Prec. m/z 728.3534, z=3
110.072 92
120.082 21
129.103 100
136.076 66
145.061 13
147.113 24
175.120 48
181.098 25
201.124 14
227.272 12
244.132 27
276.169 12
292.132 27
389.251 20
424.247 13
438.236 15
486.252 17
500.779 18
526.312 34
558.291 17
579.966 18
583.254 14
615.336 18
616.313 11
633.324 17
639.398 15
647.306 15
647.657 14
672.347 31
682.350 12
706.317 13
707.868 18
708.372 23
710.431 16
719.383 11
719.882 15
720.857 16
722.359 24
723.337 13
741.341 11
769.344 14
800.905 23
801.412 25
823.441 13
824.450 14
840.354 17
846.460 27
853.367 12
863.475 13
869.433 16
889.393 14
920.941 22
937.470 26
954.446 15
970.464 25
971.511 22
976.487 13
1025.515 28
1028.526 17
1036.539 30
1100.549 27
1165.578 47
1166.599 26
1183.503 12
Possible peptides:
  SGVSDHWALDDHH(+15.99)ALHLTR | 50%
  SGVSDHWALDDH(+15.99)HALHLTR | 25%
  other | 25%
Localization is not certain.
Fragment ions (best match):
110.072 H immonium
145.061 b2
175.120 y1
244.132 b3
276.169 y2
292.132 b6^2+
389.251 y3
500.779 y8^2+
526.312 y4
558.291 y9^2+
583.254 b6
639.398 y5
672.347 y11^2+
707.868 y12^2+
708.372 y12^2+ isotope
710.431 y6
722.359 precursor-H2O^3+
800.905 y13^2+
801.412 y13^2+ isotope
840.354 b8
846.460 y7-NH3
863.475 y7
869.433 y14^2+
954.446 b17^2+
970.464 y16^2+
1183.503 b11

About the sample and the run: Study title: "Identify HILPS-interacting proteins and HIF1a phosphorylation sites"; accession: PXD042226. In terms of species, the sample is from Homo sapiens. Conditions of this sample: material: RNA pull-down eluate; treatment: bait: biotinylated sense HILPS RNA. The digesting enzyme was trypsin. Measured on Q Exactive (HCD).